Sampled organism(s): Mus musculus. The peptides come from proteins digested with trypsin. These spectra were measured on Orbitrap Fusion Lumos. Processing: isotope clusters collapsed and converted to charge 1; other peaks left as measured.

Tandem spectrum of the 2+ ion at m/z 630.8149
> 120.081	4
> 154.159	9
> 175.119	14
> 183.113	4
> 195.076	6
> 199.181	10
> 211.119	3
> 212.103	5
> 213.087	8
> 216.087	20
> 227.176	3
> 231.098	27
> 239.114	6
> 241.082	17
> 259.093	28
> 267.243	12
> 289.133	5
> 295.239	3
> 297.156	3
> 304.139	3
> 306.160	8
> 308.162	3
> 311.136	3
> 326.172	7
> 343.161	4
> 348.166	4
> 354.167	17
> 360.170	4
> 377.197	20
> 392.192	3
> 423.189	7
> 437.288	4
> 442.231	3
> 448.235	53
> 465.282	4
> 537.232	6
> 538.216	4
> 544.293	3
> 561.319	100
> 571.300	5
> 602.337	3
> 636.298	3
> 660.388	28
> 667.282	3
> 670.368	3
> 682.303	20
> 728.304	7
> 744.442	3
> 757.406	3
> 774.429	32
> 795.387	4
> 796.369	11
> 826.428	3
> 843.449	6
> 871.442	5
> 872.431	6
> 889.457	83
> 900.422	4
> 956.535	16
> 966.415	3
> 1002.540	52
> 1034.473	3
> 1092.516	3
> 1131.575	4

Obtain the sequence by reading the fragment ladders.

At charge 2+, a precursor m/z of 630.8149 gives a neutral mass of 1259.615 Da.

y-ion ladder, read starting at the C-terminus, from H2O plus a proton (19.018):
y1 175.119: +156.101 = R
y2 306.160: +131.041 = M
y3 377.197: +71.037 = A
y4 448.235: +71.038 = A
y5 561.319: +113.084 = L/I
y6 660.388: +99.069 = V
y7 774.429: +114.041 = N
y8 889.457: +115.028 = perhaps D
y9 1002.540: +113.083 = L/I
y10 1131.575: +129.035 = E
Difference between MH+ and the last y ion: 129.05 = E

That gives EEL[gap 115.028]NVLAAMR; these steps do not settle the rest. L = Leu or Ile.

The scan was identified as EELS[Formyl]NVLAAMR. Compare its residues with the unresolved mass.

Gap 115.028 -> S[Formyl] (115.027)
The whole peptide comes to 1259.618 Da, against 1259.615 measured.

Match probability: 90%
Marked peaks:
y1	175.12
a2	231.10
b2-H2O	241.08
b2	259.09
y2-NH3	289.13
y2	306.16
int(LS[Formyl]N)	343.16
b3-H2O	354.17
y3-NH3	360.17
y3	377.20
int(LS[Formyl]NV)	442.23
y4	448.24
y5-NH3	544.29
y5	561.32
y6	660.39
b6-H2O	682.30
y7-NH3	757.41
y7	774.43
b7-H2O	795.39
b7-NH3	796.37
y8-H2O	871.44
y8-NH3	872.43
y8	889.46
y9	1002.54
y10	1131.58